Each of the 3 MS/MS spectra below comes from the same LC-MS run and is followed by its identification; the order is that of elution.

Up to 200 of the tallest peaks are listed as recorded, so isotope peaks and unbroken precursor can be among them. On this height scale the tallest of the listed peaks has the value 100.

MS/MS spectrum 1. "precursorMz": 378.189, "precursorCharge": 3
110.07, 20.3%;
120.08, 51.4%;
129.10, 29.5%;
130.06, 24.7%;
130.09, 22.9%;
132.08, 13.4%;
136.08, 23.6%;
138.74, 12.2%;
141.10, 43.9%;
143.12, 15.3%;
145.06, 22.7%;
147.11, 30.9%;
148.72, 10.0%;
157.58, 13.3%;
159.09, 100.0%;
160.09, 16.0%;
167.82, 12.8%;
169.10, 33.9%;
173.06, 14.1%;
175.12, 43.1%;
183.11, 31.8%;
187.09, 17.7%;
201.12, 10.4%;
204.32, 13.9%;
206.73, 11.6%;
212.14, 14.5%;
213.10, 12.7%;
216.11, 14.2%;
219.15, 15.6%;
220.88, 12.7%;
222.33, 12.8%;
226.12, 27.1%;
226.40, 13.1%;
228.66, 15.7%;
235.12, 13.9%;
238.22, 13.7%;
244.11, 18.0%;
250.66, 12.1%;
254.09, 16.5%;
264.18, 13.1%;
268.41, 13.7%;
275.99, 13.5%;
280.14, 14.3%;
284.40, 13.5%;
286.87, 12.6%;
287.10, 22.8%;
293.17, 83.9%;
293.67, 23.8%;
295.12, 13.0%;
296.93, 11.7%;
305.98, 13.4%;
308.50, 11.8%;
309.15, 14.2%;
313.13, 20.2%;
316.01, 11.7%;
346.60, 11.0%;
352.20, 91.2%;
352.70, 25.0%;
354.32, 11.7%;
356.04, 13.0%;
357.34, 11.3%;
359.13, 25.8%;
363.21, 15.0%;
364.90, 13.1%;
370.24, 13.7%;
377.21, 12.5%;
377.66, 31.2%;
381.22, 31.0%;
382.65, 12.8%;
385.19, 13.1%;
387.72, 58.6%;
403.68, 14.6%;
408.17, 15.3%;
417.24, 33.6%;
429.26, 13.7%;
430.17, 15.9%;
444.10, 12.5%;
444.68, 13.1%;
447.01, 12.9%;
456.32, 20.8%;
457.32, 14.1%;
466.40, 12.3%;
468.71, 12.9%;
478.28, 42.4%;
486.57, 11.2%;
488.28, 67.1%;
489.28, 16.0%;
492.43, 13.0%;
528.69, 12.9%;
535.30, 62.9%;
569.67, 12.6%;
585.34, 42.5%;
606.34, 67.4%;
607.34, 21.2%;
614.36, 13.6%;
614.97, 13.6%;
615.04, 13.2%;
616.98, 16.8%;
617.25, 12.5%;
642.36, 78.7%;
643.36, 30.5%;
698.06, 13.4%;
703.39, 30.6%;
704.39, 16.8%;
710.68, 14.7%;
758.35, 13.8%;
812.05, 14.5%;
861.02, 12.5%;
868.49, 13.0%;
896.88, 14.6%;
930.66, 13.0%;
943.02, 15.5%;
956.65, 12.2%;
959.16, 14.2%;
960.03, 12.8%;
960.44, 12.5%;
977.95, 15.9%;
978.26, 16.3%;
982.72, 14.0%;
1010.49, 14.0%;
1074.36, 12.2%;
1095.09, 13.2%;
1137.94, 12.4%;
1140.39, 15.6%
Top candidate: DGWAPAGPPHK
P(correct): 99%
Not ruled out: none
Mods: none; Calculated monoisotopic mass: 1131.5461 Da; Matched intensity: 30%; Bonds covered: 8 of 10; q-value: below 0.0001
Assignments: 110.07 -> immonium H, 129.10 -> y1-18, 130.09 -> y1-17, 145.06 -> a2, 147.11 -> y1, 159.09 -> immonium W, 160.09 -> immonium W isotope, 173.06 -> b2, 226.12 -> int(PAG), 352.20 -> y7^2+, 352.70 -> y7^2+ isotope, 359.13 -> b3, 363.21 -> y3-18, 381.22 -> y3, 387.72 -> y8^2+, 430.17 -> b4, 478.28 -> y4, 535.30 -> y5, 606.34 -> y6, 607.34 -> y6 isotope, 703.39 -> y7, 704.39 -> y7 isotope

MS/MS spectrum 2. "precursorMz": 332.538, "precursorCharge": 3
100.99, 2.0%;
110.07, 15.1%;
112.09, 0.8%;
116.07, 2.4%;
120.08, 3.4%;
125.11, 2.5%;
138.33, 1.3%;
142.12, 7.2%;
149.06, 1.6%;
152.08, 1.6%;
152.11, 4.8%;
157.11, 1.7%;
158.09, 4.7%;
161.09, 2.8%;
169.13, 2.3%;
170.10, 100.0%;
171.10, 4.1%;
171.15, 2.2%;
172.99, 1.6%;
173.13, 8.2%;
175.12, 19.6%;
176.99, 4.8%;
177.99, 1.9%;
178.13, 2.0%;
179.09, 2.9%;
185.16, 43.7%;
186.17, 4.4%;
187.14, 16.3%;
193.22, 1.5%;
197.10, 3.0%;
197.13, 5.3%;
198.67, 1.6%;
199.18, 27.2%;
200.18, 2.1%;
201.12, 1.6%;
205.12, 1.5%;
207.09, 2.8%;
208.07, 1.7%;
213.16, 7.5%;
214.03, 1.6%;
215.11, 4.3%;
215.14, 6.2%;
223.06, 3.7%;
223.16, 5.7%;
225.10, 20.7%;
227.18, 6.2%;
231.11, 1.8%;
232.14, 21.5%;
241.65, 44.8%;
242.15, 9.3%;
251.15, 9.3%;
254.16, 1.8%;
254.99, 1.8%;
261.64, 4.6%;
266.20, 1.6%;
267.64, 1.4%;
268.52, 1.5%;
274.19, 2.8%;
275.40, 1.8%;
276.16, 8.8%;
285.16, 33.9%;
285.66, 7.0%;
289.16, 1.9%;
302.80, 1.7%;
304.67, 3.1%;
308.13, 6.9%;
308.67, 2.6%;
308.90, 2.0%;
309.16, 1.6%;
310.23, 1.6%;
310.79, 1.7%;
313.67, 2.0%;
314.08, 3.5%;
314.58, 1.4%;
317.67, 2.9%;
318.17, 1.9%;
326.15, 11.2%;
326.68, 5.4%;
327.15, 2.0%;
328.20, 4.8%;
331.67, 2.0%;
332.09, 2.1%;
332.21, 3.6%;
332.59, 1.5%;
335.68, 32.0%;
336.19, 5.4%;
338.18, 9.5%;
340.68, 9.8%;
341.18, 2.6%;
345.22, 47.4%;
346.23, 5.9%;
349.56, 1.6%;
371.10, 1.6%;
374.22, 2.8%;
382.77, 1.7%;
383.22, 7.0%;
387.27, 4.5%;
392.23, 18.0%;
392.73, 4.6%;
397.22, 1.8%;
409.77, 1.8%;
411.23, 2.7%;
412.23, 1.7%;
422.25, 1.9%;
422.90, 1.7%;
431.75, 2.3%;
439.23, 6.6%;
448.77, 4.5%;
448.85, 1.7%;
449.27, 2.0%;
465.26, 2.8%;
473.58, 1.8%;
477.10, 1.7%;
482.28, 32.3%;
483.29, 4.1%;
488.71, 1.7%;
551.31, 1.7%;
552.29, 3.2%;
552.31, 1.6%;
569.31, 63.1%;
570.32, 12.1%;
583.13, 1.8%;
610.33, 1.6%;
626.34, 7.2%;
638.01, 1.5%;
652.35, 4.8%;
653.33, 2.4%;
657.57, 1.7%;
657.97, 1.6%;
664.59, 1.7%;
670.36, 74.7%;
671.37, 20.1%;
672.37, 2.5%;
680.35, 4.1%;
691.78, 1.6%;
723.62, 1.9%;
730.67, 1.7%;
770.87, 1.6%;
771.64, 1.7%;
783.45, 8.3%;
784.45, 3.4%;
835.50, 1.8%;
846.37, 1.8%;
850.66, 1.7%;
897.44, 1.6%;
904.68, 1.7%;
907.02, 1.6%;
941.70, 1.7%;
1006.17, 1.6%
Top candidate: VLLTSHLGR
P(correct): 90%
Not ruled out: none
Mods: none; Calculated monoisotopic mass: 994.5924 Da; Matched intensity: 70%; Bonds covered: 8 of 8
Assignments: 110.07 -> immonium H, 112.09 -> immonium R-17, 157.11 -> y1-18, 158.09 -> y1-17, 175.12 -> y1, 185.16 -> a2, 186.17 -> a2 isotope, 187.14 -> int(LT-28), 197.10 -> int(SH-28), 197.13 -> int(LT-18), 199.18 -> int(LL-28), 200.18 -> int(LL-28) isotope, 207.09 -> int(SH-18), 213.16 -> b2, 215.11 -> y2-17, 215.14 -> int(LT), 223.16 -> int(HL-28), 225.10 -> int(SH), 227.18 -> int(LL), 232.14 -> y2, 241.65 -> y4^2+, 242.15 -> y4^2+ isotope, 251.15 -> int(HL), 276.16 -> y5-18^2+, 285.16 -> y5^2+, 285.66 -> y5^2+ isotope, 308.13 -> int(TSH-18), 326.15 -> int(TSH), 326.68 -> y6-18^2+, 327.15 -> int(TSH) isotope, 328.20 -> y3-17, 335.68 -> y6^2+, 336.19 -> y6^2+ isotope, 338.18 -> int(SHL), 345.22 -> y3, 346.23 -> y3 isotope, 383.22 -> y7-18^2+, 392.23 -> y7^2+, 392.73 -> y7^2+ isotope, 439.23 -> int(LTSH), 448.77 -> y8^2+, 449.27 -> y8^2+ isotope, 465.26 -> y4-17, 482.28 -> y4, 483.29 -> y4 isotope, 551.31 -> y5-18, 552.29 -> y5-17, 569.31 -> y5, 570.32 -> y5 isotope, 652.35 -> y6-18, 653.33 -> y6-17, 670.36 -> y6, 671.37 -> y6 isotope, 672.37 -> y6 2nd isotope, 783.45 -> y7, 784.45 -> y7 isotope

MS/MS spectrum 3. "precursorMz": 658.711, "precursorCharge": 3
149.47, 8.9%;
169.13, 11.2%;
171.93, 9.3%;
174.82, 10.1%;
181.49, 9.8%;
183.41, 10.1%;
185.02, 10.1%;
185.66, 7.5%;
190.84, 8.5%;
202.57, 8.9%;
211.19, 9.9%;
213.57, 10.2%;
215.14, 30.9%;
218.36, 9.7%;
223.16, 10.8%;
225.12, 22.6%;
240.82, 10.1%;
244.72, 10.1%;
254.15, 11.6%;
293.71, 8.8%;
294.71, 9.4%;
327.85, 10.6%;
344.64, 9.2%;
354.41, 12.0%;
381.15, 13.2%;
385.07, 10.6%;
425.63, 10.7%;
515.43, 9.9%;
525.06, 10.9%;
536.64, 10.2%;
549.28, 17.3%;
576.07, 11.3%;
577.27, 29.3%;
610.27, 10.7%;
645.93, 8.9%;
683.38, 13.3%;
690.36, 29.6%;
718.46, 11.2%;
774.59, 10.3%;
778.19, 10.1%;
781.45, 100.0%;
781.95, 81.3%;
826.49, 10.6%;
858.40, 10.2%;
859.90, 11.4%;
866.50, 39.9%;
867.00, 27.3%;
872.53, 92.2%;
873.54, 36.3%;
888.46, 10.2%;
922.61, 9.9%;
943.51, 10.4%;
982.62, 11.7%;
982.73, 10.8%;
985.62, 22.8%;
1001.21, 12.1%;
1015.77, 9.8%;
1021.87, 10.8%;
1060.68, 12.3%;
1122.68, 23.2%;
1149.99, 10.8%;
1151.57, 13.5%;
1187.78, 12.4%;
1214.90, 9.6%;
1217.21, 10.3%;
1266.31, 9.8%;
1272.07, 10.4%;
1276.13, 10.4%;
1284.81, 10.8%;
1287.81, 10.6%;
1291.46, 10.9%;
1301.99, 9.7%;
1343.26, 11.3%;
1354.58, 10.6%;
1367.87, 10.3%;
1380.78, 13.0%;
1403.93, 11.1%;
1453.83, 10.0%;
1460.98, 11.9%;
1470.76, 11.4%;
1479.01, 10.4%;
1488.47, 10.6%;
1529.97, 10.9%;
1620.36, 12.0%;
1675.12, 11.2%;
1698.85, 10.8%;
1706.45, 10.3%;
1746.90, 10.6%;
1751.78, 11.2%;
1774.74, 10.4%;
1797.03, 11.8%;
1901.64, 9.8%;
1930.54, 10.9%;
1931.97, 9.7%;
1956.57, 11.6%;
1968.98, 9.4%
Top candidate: ELGLPVNEHIPLVAFIGR
P(correct): 90%
Not ruled out: none
Mods: none; Calculated monoisotopic mass: 1973.1098 Da; Matched intensity: 39%; Bonds covered: 6 of 17; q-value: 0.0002
Assignments: 215.14 -> a2, 225.12 -> b2-18, 381.15 -> int(NEH), 577.27 -> int(PVNEH), 683.38 -> y12^2+, 690.36 -> int(PVNEHI), 781.45 -> y14^2+, 781.95 -> y14^2+ isotope, 866.50 -> y16^2+, 867.00 -> y16^2+ isotope, 872.53 -> y8, 873.54 -> y8 isotope, 985.62 -> y9, 1122.68 -> y10

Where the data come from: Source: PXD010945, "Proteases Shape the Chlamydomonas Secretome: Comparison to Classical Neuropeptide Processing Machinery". Organism(s): Chlamydomonas reinhardtii. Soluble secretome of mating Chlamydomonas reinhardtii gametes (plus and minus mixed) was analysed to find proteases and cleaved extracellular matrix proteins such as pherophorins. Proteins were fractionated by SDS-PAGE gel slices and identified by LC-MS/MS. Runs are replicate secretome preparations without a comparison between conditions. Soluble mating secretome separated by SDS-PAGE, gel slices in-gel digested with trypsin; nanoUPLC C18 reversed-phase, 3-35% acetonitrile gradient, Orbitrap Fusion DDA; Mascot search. The sample: material: soluble secretome of mating gametes; extract: SDS-PAGE gel slice, tryptic digest. The protein sample was treated with trypsin for digestion. MS/MS acquired on Orbitrap Fusion.